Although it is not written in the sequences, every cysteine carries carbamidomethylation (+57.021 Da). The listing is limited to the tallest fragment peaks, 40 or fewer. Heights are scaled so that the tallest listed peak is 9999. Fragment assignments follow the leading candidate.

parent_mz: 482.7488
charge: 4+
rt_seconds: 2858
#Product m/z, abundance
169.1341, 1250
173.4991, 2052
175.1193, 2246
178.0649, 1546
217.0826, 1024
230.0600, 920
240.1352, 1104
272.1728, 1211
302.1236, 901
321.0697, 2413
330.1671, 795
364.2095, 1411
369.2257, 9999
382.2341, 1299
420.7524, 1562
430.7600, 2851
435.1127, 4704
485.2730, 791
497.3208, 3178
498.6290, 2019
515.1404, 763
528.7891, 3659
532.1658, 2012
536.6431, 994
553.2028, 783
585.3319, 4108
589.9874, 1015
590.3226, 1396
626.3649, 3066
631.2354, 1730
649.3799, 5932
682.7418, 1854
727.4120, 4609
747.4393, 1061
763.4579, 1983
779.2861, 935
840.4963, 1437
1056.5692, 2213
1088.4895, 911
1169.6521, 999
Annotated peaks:
175.1193: y1 +R
272.1728: y2 +P
369.2257: y3 +P
497.3208: y4 +K
626.3649: y5 +E
727.4120: y6 +T
364.2095: y6^2+
840.4963: y7 +I
420.7524: y7^2+
485.2730: y8^2+ +E
1056.5692: y9 +S
528.7891: y9^2+
1169.6521: y10 +L
585.3319: y10^2+
649.3799: y11^2+ +K
747.4393: y13^2+ +PV
498.6290: y13^3+
536.6431: y14^3+ +N
589.9874: y15^3+ +C
321.0697: b2 +CC
435.1127: b3 +N
532.1658: b4 +P
631.2354: b5 +V
1088.4895: b9
515.1404: b4-NH3
217.0826: int. SE
330.1671: int. LSE
590.3226: y15^3+ iso1
Putative peptide: CCNPVKLSEITEKPPR [99%]
Mods: only the fixed ones
Monoisotopic mass: 1926.9656 Da
Precursor mass error: +0.3 ppm
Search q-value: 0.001
Source protein: NAD-dependent protein deacetylase sirtuin-1 (SIRT1, Q96EB6)
Residues: 501-516
Species: Homo sapiens
Observed mass: 1926.966 Da
Peptide ends: one end was not made by the enzyme

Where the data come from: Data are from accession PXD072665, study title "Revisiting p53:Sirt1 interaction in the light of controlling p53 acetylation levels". Sampled organism(s): Homo sapiens. Proteins were subjected to digestion with trypsin. Fragmentation mode: HCD.